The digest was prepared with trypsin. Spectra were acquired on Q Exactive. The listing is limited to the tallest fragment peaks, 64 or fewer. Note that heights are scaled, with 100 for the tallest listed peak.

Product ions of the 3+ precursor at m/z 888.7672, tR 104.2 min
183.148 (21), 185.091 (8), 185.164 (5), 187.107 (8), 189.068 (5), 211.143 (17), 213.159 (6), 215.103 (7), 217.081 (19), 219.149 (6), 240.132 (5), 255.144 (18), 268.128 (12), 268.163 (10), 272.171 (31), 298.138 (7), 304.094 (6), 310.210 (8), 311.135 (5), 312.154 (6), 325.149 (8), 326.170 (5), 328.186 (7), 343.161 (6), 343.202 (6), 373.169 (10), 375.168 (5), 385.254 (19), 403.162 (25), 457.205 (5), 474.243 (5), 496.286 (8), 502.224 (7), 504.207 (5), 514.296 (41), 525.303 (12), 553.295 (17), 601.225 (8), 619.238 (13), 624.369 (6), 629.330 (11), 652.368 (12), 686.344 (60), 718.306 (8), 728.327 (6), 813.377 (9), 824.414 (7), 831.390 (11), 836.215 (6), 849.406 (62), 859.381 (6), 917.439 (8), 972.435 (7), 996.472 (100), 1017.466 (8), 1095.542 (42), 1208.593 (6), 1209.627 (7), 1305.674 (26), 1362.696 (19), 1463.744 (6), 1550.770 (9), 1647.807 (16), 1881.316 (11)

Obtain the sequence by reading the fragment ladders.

The precursor has m/z 888.7672 and charge 3+, which gives a neutral mass of 2663.280 Da.

y series from the C-terminal end, starting value H2O + H+ (19.018):
y2 272.171: +253.153 = a gap consistent with P + R
y3 385.254: +113.083 = L/I
y4 514.296: +129.042 = E
y5 629.330: +115.034 = D
y6 686.344: +57.014 = G
y7 849.406: +163.062 = Y
y8 996.472: +147.066 = F
y9 1095.542: +99.070 = V
y11 1305.674: +210.132 = a gap consistent with L/I + P
y12 1362.696: +57.022 = G
y13 1463.744: +101.048 = T
y14 1550.770: +87.026 = S
Interval from the last y ion to the full peptide (MH+): 1113.52 = residues left unassigned

b series, reading in from the N-terminus, initial value a proton (1.007):
b2 217.081: +216.074 = a gap consistent with D + T, or E + S
b 373.169: +156.088 = a gap consistent with R, or G + V
b 504.207: +131.038 = M
b 619.238: +115.031 = D
b 718.306: +99.068 = V
b 831.390: +113.084 = L/I
b 1017.466: +186.076 = W

Joining the ladders at b 1017.466 and y 1550.770: 97.06 = P

That gives [gap 216.074][gap 156.088]MDVLWPSTG[gap 210.132]VFYGDEL[gap 253.153]; these steps do not settle the rest. Read L as L or I.

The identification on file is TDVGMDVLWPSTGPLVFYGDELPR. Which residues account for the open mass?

216.074: TD, 216.075 by calculation
156.088: VG, 156.090 by calculation
210.132: PL, 210.137 by calculation
253.153: PR, 253.154 by calculation
The whole peptide comes to 2663.294 Da, against 2663.280 measured.

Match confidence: 0.99
Peak annotations: 183.148 = internal PL-CO; 185.091 = internal PS; 185.164 = internal VL-CO; 187.107 = internal DV-CO; 189.068 = internal GM; 211.143 = internal PL; 213.159 = internal VL; 215.103 = internal DV; 217.081 = b2; 255.144 = y2-NH3; 268.163 = internal GPL; 272.171 = y2; 298.138 = b3-H2O; 304.094 = internal GMD; 310.210 = internal PLV; 311.135 = internal FY; 328.186 = internal DVL; 343.161 = internal PSTG; 373.169 = b4; 385.254 = y3; 403.162 = internal DVGM; 496.286 = y4-H2O; 504.207 = b5; 514.296 = y4; 553.295 = internal PSTGPL; 601.225 = b6-H2O; 619.238 = b6; 629.330 = y5; 686.344 = y6; 718.306 = b7; 813.377 = b8-H2O; 824.414 = y15(2+); 831.390 = b8; 849.406 = y7; 996.472 = y8; 1017.466 = b9; 1095.542 = y9; 1305.674 = y11; 1362.696 = y12; 1463.744 = y13; 1550.770 = y14